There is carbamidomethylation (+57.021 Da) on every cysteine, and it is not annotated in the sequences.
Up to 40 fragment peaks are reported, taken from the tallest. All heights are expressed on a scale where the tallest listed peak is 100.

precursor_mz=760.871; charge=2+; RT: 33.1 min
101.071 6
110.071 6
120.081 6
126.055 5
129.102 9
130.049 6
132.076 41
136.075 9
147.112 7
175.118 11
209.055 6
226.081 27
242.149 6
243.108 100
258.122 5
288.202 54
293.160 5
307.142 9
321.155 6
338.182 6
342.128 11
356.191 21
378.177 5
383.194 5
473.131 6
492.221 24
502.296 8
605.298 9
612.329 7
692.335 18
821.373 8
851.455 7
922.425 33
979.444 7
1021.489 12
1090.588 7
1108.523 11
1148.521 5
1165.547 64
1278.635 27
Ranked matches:
#1 NQIGSVTESINACK, probability 0.99
Elemental formula: C61H105N19O24S
Monoisotopic mass: 1519.7301 Da
Share of listed intensity explained: 65%
Protein match: Enolase (LOC116297526, A0A6P8I1G4)
Residues: 392-405
Order taken from the database: N1-Q2
Peak identities: y_1 at 147.112; y_2 at 307.142; y_3 at 378.177; y_4 at 492.221; y_5 at 605.298; y_6 at 692.335; y_7 at 821.373; y_8 at 922.425; y_9 at 1021.489; y_10 at 1108.523; y_11 at 1165.547; y_12 at 1278.635; b_2 at 243.108; b_3 at 356.191; y_1-H2O at 129.102; y_11-NH3 at 1148.521; b_2-NH3 at 226.081; b_3-H2O at 338.182; internal-QI at 242.149; immonium Q at 101.071

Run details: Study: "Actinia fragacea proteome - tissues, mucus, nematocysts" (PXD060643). Sample organism: Actinia fragacea. Experimental condition: extract: SDT buffer protein extract, trypsin digest. Peptides were produced with trypsin as the protease. Acquisition instrument: Q Exactive HF.